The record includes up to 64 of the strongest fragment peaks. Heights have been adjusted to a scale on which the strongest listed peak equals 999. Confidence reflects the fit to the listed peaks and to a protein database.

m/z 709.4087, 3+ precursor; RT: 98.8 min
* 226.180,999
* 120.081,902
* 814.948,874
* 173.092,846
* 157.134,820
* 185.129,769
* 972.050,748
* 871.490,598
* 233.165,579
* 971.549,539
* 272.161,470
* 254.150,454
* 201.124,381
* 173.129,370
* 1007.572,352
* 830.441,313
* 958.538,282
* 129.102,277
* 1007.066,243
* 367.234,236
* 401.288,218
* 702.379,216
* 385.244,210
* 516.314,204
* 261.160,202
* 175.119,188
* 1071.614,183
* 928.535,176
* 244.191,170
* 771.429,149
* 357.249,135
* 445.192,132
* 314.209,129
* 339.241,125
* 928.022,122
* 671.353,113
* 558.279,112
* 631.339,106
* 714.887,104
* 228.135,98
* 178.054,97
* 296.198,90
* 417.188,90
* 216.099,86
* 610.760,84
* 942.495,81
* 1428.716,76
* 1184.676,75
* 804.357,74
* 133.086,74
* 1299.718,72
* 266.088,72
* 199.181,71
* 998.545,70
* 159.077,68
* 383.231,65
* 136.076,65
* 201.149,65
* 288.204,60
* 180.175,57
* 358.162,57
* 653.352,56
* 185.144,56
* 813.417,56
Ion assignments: 175.119 y1 +R, 288.204 y2 +I, 401.288 y3 +I, 201.149 y3 2+, 516.314 y4 +D, 631.339 y5 +D, 702.379 y6 +A, 830.441 y7 +Q, 958.538 y8 +K, 1071.614 y9 +L, 1299.718 y11 +DI, 714.887 y12 2+ +E, 771.429 y13 2+ +L, 814.948 y14 2+ +S, 871.490 y15 2+ +I, 928.022 y16 2+ +L, 971.549 y17 2+ +S, 1007.066 y18 2+ +A, 185.129 b2 +IA, 272.161 b3 +S, 385.244 b4 +L, 813.417 y7-NH3, 998.545 y18-NH3 2+, 254.150 b3-H2O, 367.234 b4-H2O, 157.134 a2, 357.249 a4, 159.077 internal AS, 173.129 internal SL-CO, 201.124 internal SL, 296.198 internal SLI-H2O, 314.209 internal SLI, 358.162 internal LED, 445.192 internal SLED, 972.050 y17 2+ M+1, 1007.572 y18 2+ M+1
Ranked matches:
1) IASLISLEDILKQADDIIR (prob. 0.99)
Calculated mass: 2125.1994 Da | Matched intensity: 64% | Cleavages seen: 17 of 18 | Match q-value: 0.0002 | Observed mass: 2125.204 Da | Residues the ladder does not order: D9-I10

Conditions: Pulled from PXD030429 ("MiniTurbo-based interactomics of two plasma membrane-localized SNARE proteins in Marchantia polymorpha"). Species of origin: Marchantia polymorpha. The study sets up miniTurbo-based proximity biotin labelling in the liverwort Marchantia polymorpha, using the plasma membrane SNARE proteins MpSYP12A and MpSYP13B as baits. Streptavidin pulldowns are compared with a Myc co-immunoprecipitation approach to identify candidate interactors of each SNARE. The digest was prepared with trypsin. Acquisition details: instrument Q Exactive, fragmentation HCD.